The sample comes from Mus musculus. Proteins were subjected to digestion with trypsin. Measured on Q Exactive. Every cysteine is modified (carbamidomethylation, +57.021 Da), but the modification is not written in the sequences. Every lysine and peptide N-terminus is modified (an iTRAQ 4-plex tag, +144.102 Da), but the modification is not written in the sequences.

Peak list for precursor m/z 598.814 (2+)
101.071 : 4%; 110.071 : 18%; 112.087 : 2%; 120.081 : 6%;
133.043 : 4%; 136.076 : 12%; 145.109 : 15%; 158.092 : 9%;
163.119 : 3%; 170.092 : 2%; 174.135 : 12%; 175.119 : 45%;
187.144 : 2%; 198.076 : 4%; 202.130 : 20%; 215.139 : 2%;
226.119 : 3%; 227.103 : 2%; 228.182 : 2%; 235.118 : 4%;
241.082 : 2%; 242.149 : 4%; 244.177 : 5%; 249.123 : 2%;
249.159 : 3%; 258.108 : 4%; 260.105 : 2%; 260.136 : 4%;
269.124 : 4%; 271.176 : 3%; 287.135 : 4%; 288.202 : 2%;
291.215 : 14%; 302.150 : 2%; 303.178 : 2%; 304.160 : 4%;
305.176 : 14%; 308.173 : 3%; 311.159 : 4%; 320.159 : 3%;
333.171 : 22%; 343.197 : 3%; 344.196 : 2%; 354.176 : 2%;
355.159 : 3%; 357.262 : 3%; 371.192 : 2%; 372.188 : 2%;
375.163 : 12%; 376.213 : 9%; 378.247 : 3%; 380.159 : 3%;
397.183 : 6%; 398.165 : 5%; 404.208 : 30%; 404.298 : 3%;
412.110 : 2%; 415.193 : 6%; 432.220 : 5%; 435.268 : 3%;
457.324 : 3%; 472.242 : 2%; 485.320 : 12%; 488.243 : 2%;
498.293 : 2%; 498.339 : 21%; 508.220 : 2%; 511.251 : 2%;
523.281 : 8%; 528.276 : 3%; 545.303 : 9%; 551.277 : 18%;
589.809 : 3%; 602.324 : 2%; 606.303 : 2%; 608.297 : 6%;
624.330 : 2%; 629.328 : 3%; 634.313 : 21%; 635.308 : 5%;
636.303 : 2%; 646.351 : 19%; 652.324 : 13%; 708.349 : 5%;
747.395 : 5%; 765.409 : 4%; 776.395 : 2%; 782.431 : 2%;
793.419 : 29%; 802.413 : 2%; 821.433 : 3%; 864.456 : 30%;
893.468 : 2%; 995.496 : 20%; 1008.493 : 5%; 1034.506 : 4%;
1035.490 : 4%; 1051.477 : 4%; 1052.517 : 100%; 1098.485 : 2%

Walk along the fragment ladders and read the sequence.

The precursor sits at m/z 598.814 with charge 2+, so the neutral mass is 1195.613 Da.

We read the y series from the C-terminus, starting from water plus a proton (19.018):
y1 175.119: +156.101 = R
y2 304.160: +129.041 = E
y3 432.220: +128.060 = Q
y4 545.303: +113.083 = L/I
y5 646.351: +101.048 = T
y6 793.419: +147.068 = F
y7 864.456: +71.037 = A
y8 995.496: +131.040 = M
Delta (MH+ - last y): 201.12 = G with the terminal +144.10

b ladder from the N-terminus, baseline proton = 1.007:
b1 202.130: +201.123 = G with the terminal +144.10
b2 333.171: +131.041 = M
b3 404.208: +71.037 = A
b4 551.277: +147.069 = F
b5 652.324: +101.047 = T
b6 765.409: +113.085 = L/I
b7 893.468: +128.059 = Q
Gap from the last b ion to MH+ - H2O: 285.14 = possibly E + R, or V + W

matched_peptide = GMAFTLQER; calculated_mass = 1195.614 Da. Telling L from I takes more than these masses.

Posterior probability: 99%
Assignments:
- y1, 175.119
- y2, 304.160
- y3, 432.220
- y4, 545.303
- y5, 646.351
- y6, 793.419
- y7, 864.456
- y8, 995.496
- b1, 202.130
- b2, 333.171
- b3, 404.208
- b4, 551.277
- b5, 652.324
- b6, 765.409
- b7, 893.468
- y1-17, 158.092
- y2-17, 287.135
- y3-17, 415.193
- y4-17, 528.276
- y5-17, 629.328
- y6-17, 776.395
- b5-18, 634.313
- b6-18, 747.395
- a1, 174.135
- a2, 305.176
- a3, 376.213
- a4, 523.281
- a5, 624.330
- precursor-18^2, 589.809
- TL-28 internal, 187.144
- TL internal, 215.139
- LQ internal, 242.149
- FT internal, 249.123
- QE internal, 258.108
- AFT-18 internal, 302.150
- AFT internal, 320.159
- TLQ internal, 343.197
- LQE internal, 371.192
- TLQE internal, 472.242
- Imm-Q, 101.071
- Imm-R-17, 112.087
- Imm-F, 120.081
- whole tag, 145.109